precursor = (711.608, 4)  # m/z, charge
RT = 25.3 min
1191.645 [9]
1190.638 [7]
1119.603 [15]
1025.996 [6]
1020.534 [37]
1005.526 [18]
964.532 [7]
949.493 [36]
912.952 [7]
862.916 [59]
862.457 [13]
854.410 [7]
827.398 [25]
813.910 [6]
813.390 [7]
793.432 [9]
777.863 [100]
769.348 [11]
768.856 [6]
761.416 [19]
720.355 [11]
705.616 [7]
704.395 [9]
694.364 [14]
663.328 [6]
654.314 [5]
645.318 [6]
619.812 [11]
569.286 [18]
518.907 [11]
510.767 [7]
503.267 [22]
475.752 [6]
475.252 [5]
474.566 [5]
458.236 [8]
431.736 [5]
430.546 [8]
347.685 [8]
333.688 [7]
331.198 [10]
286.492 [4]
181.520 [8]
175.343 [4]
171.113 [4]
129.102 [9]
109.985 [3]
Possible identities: {"VSRDVHVGSAETSNDVAVASTGSGTKPSK": "99%"}
Mods: none
Chemical formula: C116H195N37O46
Theoretical neutral mass: 2842.4057 Da
Explained intensity: 80%
Backbone bonds with an ion: 16 of 28
Protein match: Uncharacterized protein (TGME49_315610, A0A125YNL3)
Residues whose order the peaks leave open: V1-D4, V5-H6, G8-E11, S23-K26, P27-K29
Assignments: 777.86 b15^2; 862.92 b17^2; 1020.53 y11; 949.49 y10; 827.40 b16^2; 761.42 y8; 569.29 b11^2; 1119.60 y12; 694.36 b6; 862.46 y9; 720.36 b14^2; 518.91 b15^3; 619.81 b12^2; 769.35 b15-NH3^2; 331.20 y3; 793.43 b7; 1191.65 y13 iso1; 129.10 y1-H2O; 704.40 y7; 347.69 b6^2; 458.24 b4; 854.41 b17-NH3^2; 1190.64 y13; 510.77 y11^2; 1026.00 y22^2; 663.33 b13^2; 768.86 b15-H2O^2; 475.75 y10^2 iso1; 475.25 y10^2; 431.74 y9^2; 171.11 int VA

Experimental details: The origin of the sample is Toxoplasma gondii ME49. Experimental condition: strain: ME49; extract: in-gel tryptic digest. Protease for the digest: trypsin. Source instrument: Orbitrap Eclipse.